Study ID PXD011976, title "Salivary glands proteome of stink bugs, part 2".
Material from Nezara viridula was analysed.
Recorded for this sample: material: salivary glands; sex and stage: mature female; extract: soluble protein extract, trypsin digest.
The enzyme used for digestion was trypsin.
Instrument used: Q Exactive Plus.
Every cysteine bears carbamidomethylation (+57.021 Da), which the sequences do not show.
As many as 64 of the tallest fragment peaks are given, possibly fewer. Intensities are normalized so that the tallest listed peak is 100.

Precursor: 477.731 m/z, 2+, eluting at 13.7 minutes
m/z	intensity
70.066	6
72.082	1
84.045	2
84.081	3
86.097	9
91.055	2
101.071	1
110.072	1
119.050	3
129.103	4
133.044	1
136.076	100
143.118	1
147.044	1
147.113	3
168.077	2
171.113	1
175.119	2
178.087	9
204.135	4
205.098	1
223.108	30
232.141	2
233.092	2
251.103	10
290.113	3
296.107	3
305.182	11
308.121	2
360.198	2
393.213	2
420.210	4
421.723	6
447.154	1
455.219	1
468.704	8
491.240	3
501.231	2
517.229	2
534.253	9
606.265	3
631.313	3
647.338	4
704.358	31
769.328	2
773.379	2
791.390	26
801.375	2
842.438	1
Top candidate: YSGLNDTGK (near certain, 99%)
Modifications: none; Molecular formula: C40H63N11O16; Theoretical neutral mass: 953.4454 Da; Backbone bonds with an ion: 8 of 8; Organism: Nezara viridula; Residues whose order the peaks leave open: none
Ion assignments: 147.11 [y(1) +K], 204.14 [y(2) +G], 305.18 [y(3) +T], 420.21 [y(4) +D], 534.25 [y(5) +N], 647.34 [y(6) +L], 704.36 [y(7) +G], 791.39 [y(8) +S], 251.10 [b(2) +YS], 308.12 [b(3) +G], 129.10 [y(1)-H2O], 517.23 [y(5)-NH3], 773.38 [y(8)-H2O], 233.09 [b(2)-H2O], 290.11 [b(3)-H2O], 223.11 [a(2)], 143.12 [int. GL-CO], 171.11 [int. GL], 84.08 [imm(K-NH3)], 86.10 [imm(L/I)], 136.08 [imm(Y)]